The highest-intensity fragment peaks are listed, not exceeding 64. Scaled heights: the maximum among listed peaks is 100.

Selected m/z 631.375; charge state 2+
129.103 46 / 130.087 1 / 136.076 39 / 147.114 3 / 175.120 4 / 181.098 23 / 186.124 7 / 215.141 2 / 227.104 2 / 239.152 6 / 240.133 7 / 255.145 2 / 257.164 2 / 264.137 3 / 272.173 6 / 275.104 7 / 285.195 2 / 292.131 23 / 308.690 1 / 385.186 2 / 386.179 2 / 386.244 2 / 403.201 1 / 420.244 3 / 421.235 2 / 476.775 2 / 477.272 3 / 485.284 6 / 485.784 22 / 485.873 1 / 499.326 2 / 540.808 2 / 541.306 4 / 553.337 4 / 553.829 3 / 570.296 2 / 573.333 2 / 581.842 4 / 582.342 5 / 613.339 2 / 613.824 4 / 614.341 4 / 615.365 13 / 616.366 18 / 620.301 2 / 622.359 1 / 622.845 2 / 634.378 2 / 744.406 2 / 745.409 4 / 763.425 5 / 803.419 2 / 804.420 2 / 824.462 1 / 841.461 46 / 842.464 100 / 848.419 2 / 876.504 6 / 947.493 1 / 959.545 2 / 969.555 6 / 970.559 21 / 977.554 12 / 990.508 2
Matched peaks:
- a2, 129.103
- y6-18, 616.366
- y9, 977.554
- y8, 876.504
- y11^2 iso1, 582.342
- y7, 763.425
- y11^2, 581.842
- y7-18, 745.409
- y10^2, 553.337
- y1, 147.114
- y4, 420.244
- y11-17^2, 573.333
- y6, 634.378
- b4, 386.244
- b3, 285.195
- b5, 499.326
- y9-18, 959.545
- y1-17, 130.087
- y6-18^2, 308.690
- p-18^2, 622.359
Peptide call: VGKTLETLSSVK (almost certain)
Elemental formula: C55H100N14O19
Calculated mass: 1260.7289 Da
Explained intensity: 24%
Backbone bonds with an ion: 8 of 11
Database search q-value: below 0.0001
Source protein: Sulfite reductase (NADPH) (DEACI_1836, A0A8S0VWS6)
Protein positions: 288-299
Species: Acididesulfobacillus acetoxydans
Order taken from the database: T7-L8, S9-V11
Apparently also in the isolation window: YQKPEPFVPR/2 at m/z 630.84, with y1 175.120, y2 272.173, b2 292.131, y5 615.365, y6 744.406, y7 841.461, y8 969.555

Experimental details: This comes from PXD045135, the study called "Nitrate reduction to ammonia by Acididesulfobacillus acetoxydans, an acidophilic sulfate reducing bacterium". The biological source of the sample is Acididesulfobacillus acetoxydans. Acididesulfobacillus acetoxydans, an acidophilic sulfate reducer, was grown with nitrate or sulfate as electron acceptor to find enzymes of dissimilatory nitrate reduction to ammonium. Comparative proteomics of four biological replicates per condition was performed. Conditions of this sample: strain: DSM 29876; material: cells; medium: anoxic basal medium with glycerol and yeast extract; time: mid-exponential phase; treatment: nitrate as electron acceptor (20 mM nitrate). The sample was digested using trypsin. Acquired on Orbitrap Exploris 480 with HCD.